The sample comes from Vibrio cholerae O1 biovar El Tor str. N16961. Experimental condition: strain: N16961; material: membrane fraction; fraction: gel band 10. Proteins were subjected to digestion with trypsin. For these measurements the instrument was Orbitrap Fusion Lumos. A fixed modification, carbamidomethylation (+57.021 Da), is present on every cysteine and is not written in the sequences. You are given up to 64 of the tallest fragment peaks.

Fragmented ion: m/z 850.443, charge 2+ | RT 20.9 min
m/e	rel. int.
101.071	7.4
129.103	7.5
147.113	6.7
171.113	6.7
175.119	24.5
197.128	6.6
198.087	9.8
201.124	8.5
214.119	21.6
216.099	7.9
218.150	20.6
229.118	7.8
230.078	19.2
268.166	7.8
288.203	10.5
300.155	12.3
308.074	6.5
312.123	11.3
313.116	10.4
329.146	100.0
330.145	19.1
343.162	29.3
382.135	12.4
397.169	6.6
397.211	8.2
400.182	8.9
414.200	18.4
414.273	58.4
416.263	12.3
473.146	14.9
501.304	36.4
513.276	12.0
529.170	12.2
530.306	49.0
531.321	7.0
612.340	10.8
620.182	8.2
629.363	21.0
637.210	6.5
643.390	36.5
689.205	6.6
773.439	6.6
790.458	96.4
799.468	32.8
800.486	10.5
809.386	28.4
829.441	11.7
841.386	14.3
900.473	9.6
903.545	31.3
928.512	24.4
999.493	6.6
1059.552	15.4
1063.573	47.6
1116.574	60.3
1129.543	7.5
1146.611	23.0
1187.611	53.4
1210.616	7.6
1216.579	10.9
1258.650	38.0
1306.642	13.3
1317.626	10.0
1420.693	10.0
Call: VNDLAAGMEGIQSPVAK, fairly high, 90%
Chemical formula: C72H122N20O25S; Calculated mass: 1698.8611 Da; Matched intensity: 52%; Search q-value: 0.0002; Protein match: Aspartate--tRNA ligase (aspS, Q9KSU0); Taxon: Vibrio cholerae
Marked peaks:
mz,ion
101.071,immonium Q
129.103,y1-H2O+
147.113,y1+
171.113,internal GI
197.128,internal PV
198.087,internal QS-H2O
201.124,y2-NH3+
214.119,b2+
216.099,internal QS
218.150,y2+
229.118,internal DL
230.078,internal ND
268.166,internal PVA
300.155,internal DLA
312.123,b3-NH3+
329.146,b3+
343.162,internal NDL
414.200,internal NDLA
414.273,y4+
501.304,y5+
612.340,y6-NH3+
629.363,y6+
799.468,y8+
928.512,y9+
1059.552,y10+
1116.574,y11+
1187.611,y12+
1258.650,y13+